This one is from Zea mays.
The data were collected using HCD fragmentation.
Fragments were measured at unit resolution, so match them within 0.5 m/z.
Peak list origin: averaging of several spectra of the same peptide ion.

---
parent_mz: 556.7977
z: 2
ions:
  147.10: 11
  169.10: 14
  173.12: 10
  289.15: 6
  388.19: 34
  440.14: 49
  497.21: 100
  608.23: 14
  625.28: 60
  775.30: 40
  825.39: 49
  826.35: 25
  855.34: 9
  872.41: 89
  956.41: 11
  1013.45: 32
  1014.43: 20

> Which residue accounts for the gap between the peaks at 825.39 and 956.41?
It works out to 131.02, which fits methionine (M) (residue mass 131.04).

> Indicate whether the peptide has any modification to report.
No modifications to list.

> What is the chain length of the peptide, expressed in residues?
11 amino acid residues.

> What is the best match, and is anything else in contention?
VGMVTQGPPAR (near certain, 99%)

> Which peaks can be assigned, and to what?
y4 at 440.14; y5 at 497.21; y6 at 625.28; y8 at 825.39; y9 at 956.41; y10 at 1013.45; y6-NH3 at 608.23; y8 M+1 at 826.35; y10 M+1 at 1014.43

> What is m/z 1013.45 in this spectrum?
The ion observed at m/z 1013.45 is y10. It represents the last 10 residues (GMVTQGPPAR), charge 1+.